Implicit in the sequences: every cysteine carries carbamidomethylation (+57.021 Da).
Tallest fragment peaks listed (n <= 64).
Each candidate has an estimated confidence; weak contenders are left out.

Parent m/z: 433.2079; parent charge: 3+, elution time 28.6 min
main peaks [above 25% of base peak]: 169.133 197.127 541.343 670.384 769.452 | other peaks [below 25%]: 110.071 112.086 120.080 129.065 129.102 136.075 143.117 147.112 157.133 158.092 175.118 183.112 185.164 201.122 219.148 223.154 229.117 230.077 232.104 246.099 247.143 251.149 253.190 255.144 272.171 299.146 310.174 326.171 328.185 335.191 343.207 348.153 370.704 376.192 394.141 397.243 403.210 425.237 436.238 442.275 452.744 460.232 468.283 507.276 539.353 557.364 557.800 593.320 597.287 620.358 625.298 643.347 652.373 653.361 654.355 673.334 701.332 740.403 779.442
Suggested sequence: M[+15.9949]T[-18.0106]YPPLHGPMR
Conf.: less likely
Peaks accounted for: imm(H) (110.071), imm(R-NH3) (112.086), imm(Y) (136.075), y1-NH3 (158.092), y1 (175.118), y5^2+ (299.146), b3 (394.141), y3 (403.210), y8^2+ (452.744), y4 (460.232), y5 (597.287), a6 (673.334), b6 (701.332)

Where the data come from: The sample originates from Homo sapiens. The study looks for interaction partners that may mediate oncogenesis driven by the FGFR3-TACC3 fusion in lung cancer. FLAG immunoprecipitates from A549 cells expressing FGFR3 or one of two FGFR3-TACC3 fusion variants (FTS, FTL) were analysed by label-free quantitative proteomics. The peptides come from proteins digested with trypsin. Note that the data were acquired on Orbitrap Exploris 480 with HCD fragmentation.